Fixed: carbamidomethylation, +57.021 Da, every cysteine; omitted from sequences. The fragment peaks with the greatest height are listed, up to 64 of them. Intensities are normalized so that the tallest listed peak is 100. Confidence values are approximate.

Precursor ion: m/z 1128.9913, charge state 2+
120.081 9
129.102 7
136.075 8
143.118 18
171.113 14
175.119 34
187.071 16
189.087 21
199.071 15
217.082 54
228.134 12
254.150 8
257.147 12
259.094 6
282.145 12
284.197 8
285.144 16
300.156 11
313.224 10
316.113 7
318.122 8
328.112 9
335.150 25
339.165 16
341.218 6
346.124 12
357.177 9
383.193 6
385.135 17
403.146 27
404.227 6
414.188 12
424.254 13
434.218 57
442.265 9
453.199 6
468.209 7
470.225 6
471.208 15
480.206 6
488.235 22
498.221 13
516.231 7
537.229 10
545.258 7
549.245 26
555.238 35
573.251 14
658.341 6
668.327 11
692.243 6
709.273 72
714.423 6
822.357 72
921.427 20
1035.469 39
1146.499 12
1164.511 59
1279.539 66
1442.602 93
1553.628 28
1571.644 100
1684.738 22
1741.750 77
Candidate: SEEGLGIEYDENVICDVCR
Match probability: 0.99
Mods: only the fixed ones | Elemental formula: C92H145N25O37S2 | Theoretical neutral mass: 2255.9675 Da | Precursor error: +0.3 ppm | Explained intensity: 87% | Backbone bonds with an ion: 17 of 18 | Neutral mass: 2255.968 Da | Order taken from the database: S1-E2
Peak labels:
136.075: imm(Y)
143.118: int. GL-CO
171.113: int. GL
175.119: y(1)
187.071: int. EG
189.087: a(2)
199.071: b(2)-H2O
217.082: b(2)
228.134: int. GLG
259.094: int. EE
282.145: int. EGL-H2O
284.197: int. LGI
300.156: int. EGL
316.113: int. EEG
318.122: y(2)-NH3
328.112: b(3)-H2O
335.150: y(2)
341.218: int. GLGI
346.124: b(3)
357.177: int. EGLG
385.135: b(4)-H2O
403.146: b(4)
434.218: y(3)
488.235: a(5)
498.221: b(5)-H2O
516.231: b(5)
545.258: a(6)
549.245: y(4)
555.238: b(6)-H2O
573.251: b(6)
668.327: b(7)-H2O
692.243: y(5)-NH3
709.273: y(5)
822.357: y(6)
921.427: y(7)
1035.469: y(8)
1146.499: y(9)-H2O
1164.511: y(9)
1279.539: y(10)
1442.602: y(11)
1553.628: y(12)-H2O
1571.644: y(12)
1684.738: y(13)
1741.750: y(14)

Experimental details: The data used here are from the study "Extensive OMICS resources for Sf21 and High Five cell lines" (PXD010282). The study's record names Spodoptera frugiperda and Trichoplusia ni. Experimental condition: strain: Sf21; material: cells; extract: tryptic peptides, high pH reversed-phase prefractionated; method: MaxQuant Andromeda peak list, HCD FTMS. enzyme=trypsin. Multiply charged fragments may be listed at their singly charged m/z, since the data were charge-deconvoluted.